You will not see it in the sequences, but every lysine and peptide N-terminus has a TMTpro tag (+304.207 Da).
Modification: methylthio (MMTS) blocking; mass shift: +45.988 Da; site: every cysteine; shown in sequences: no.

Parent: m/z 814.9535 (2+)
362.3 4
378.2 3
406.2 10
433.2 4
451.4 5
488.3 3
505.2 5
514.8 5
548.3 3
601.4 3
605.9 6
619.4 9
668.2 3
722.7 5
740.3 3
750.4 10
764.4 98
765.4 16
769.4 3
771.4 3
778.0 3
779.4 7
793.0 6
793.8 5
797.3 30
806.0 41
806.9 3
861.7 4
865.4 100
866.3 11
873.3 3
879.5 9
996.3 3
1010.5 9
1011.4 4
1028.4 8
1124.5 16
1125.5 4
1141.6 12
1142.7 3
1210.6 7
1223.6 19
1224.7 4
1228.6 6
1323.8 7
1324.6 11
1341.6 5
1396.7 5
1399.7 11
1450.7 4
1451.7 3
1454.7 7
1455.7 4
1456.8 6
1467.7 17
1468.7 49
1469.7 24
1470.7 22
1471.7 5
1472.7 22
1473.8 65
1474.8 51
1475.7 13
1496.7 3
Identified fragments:
  488.3 y4
  764.4 y6
  879.5 y7
  1010.5 y8
  1124.5 y9
  1223.6 y10
  406.2 b1
  505.2 b2
  619.4 b3
  750.4 b4
  865.4 b5
  1028.4 b6
  1141.6 b7
  1228.6 b8
  1341.6 b9
  1454.7 b10
  1210.6 b8-H2O
  1323.8 b9-H2O
  1324.6 b9-NH3
  378.2 a1
  806.0 prec-H2O^2+
  765.4 y6 isotope
  866.3 b5 isotope
  1125.5 y9 isotope
  1142.7 b7 isotope
  1224.7 y10 isotope
  1455.7 b10 isotope
Proposed peptides:
* TVNMDYLSLLR 99%
PTMs: only the fixed ones
Mass error: -0.2 ppm
Explained intensity: 51%
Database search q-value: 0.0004
Source protein: Replication factor C subunit 1 (RFC1, P35251)
Order not shown by the fragments: none

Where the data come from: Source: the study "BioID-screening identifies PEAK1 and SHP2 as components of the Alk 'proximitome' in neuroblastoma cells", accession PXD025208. The sample under study is from Homo sapiens. The study used BioID proximity labelling to identify proteins near the receptor tyrosine kinase ALK in neuroblastoma cells. Cells expressing inducible ALK-BirA* fusions were stimulated with ALKAL ligands with or without the ALK inhibitor lorlatinib. Biotinylated proteins were pulled down and quantified by TMT multiplexing. Recorded for this sample: strain: neuroblastoma cell line expressing inducible ALK-BirA*; material: cells; extract: streptavidin pull-down of biotinylated proteins. The digest was prepared with trypsin. Fragment spectra were generated by CID and measured on Orbitrap Fusion Lumos. Low-resolution MS/MS; allow 0.5 m/z on fragment masses.